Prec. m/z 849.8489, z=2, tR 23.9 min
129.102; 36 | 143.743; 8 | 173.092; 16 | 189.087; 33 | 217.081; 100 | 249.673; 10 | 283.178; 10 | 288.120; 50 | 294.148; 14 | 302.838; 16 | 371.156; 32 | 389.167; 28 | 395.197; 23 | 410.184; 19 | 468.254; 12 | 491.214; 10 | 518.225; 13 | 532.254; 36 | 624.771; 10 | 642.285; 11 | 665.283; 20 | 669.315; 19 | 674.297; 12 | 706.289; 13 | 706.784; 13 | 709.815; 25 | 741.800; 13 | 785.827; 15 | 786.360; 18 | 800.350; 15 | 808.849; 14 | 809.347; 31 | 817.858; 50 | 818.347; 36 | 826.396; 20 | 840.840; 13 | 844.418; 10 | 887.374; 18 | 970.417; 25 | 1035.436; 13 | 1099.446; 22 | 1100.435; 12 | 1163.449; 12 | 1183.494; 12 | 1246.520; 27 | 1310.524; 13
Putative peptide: SEATFEM[Oxidation]SMHHTM[Oxidation]K
Certainty: high, 99%
Mods: oxidation on M7 and oxidation on M13
Elemental formula: C69H107N19O25S3
Share of listed intensity explained: 60%
Bond coverage: 11 of 13
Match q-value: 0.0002
Observed mass: 1697.683 Da
Fragment matches:
129.10,y1-18
173.09,int AT
189.09,a2
217.08,b2
288.12,b3
294.15,y2
371.16,b4-18
389.17,b4
395.20,y3
468.25,y4-64
518.23,b5-18
532.25,y4
665.28,b6
669.32,y5
674.30,y11-64^2+
706.29,y11^2+
709.82,y12-64^2+
741.80,y12^2+
800.35,y6
840.84,parent-18^2+
887.37,y7
970.42,y8-64
1163.45,y9
1310.52,y10

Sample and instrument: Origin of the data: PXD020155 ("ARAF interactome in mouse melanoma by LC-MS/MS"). Taxonomy: Mus musculus. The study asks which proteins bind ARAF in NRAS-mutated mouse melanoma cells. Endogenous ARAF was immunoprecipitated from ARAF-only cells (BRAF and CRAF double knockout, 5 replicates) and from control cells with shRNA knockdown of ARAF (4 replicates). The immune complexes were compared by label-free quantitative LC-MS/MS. The peptides come from proteins digested with trypsin. Instrument: Q Exactive HF-X, HCD.